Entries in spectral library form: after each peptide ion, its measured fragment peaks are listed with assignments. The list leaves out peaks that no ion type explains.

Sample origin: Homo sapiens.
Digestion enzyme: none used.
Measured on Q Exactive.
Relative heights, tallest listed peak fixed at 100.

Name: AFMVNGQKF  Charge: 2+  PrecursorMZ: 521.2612
84.0446,6 <imm Q-NH3>
84.0808,31 <imm K-NH3>
87.0552,3 <imm N>
101.0706,8 <imm Q>
104.0525,25 <imm M>
120.0804,100 <imm F>
166.0856,38 <y_1+>
172.0705,2 <internal-NG>
186.0863,3 <internal-GQ>
191.1168,59 <a_2+>
203.1195,16 <internal-MV-CO>
214.1178,3 <internal-VN>
219.1118,30 <b_2+>
231.1139,4 <internal-MV>
240.1331,6 <y_4++>
251.1199,4 <internal-FM-CO>
279.1143,2 <internal-FM>
294.1795,19 <y_2+>
297.1550,2 <y_5++>
300.1286,7 <internal-NGQ>
350.1516,3 <b_3+>
479.2568,5 <y_4+>
576.2747,2 <y_5-NH3+>
593.3020,8 <y_5+>
692.3700,9 <y_6+>
823.4088,7 <y_7+>
Confidence: 0.99

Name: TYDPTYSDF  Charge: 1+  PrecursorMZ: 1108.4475
120.0807,18 <imm F>
136.0751,100 <imm Y>
166.0855,19 <y_1+>
237.1227,71 <a_2+>
265.1176,57 <b_2+>
281.1121,30 <y_2+>
296.1230,71 <internal-DPT-H2O>
314.1337,51 <internal-DPT>
344.1591,57 <internal-PTY-H2O>
348.1174,12 <internal-YSD-H2O>
352.1499,6 <a_3+>
362.1702,19 <internal-PTY>
366.1287,18 <internal-YSD>
368.1438,11 <y_3+>
380.1436,60 <b_3+>
459.1886,18 <b_4-H2O+>
467.1756,7 <internal-TYSD>
477.1937,9 <b_4+>
531.2071,7 <y_4+>
560.2360,9 <b_5-H2O+>
564.2294,40 <internal-PTYSD>
578.2430,8 <b_5+>
711.2936,6 <y_6-H2O+>
723.2921,6 <b_6-H2O+>
729.3060,21 <y_6+>
741.3073,7 <b_6+>
Confidence: 0.99

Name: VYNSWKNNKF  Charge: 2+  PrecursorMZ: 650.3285
120.0808,12 <imm F>
136.0755,100 <imm Y>
159.0916,12 <imm W>
166.0859,3 <y_1+>
174.0874,3 <internal-NS-CO>
202.0821,4 <internal-NS>
229.0929,2 <internal-NN>
235.1438,61 <a_2+>
243.1453,3 <internal-KN>
246.1230,2 <internal-SW-CO>
263.1389,15 <b_2+>
274.1177,2 <internal-SW>
278.1134,10 <internal-YN>
294.1840,3 <y_2+>
315.1810,3 <internal-WK>
357.1880,3 <internal-KNN>
365.1450,2 <internal-YNS>
370.1519,2 <internal-NSW-H2O>
377.1824,3 <b_3+>
388.1604,4 <internal-NSW>
485.2827,5 <internal-KNNK>
516.2557,2 <internal-NSWK>
522.2714,5 <y_4+>
836.4364,4 <y_6+>
906.4451,3 <y_7-NH3+>
923.4750,6 <y_7+>
1020.4928,5 <y_8-NH3+>
1037.5156,8 <y_8+>
Confidence: 0.99

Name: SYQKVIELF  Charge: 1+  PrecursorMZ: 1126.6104
84.0447,34 <imm E-H2O>
84.0809,58 <imm K-NH3>
86.0963,6 <imm L/I>
101.0711,100 <imm Q>
136.0750,7 <imm Y>
223.1066,59 <a_2+>
251.1016,44 <b_2+>
279.1696,3 <y_2+>
341.2527,4 <internal-KVI>
342.2015,11 <internal-VIE>
351.1643,4 <a_3+>
356.2250,10 <internal-QKV>
379.1597,48 <b_3+>
455.2862,2 <internal-VIEL>
469.3134,2 <internal-QKVI>
470.2945,6 <internal-KVIE>
490.2301,3 <b_4-NH3+>
507.2543,16 <b_4+>
578.3287,10 <a_5+>
588.3119,44 <b_5-H2O+>
606.3223,83 <b_5+>
691.4125,3 <a_6+>
719.4057,19 <b_6+>
830.4310,3 <b_7-H2O+>
848.4526,8 <b_7+>
Confidence: 0.99

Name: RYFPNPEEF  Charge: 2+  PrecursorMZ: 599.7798
84.0447,37 <imm E-H2O>
87.0557,10 <imm N>
102.0550,19 <imm E>
120.0806,100 <imm F>
136.0752,50 <imm Y>
166.0859,41 <y_1+>
277.1169,24 <y_2-H2O+>
320.1711,3 <b_2+>
356.1436,12 <internal-PEE>
439.2436,6 <a_3+>
467.2391,17 <b_3+>
650.3394,14 <a_5+>
678.3334,63 <b_5+>
876.4325,13 <a_7+>
904.4213,14 <b_7+>
1005.4747,6 <a_8+>
1033.4728,6 <b_8+>
Confidence: 0.99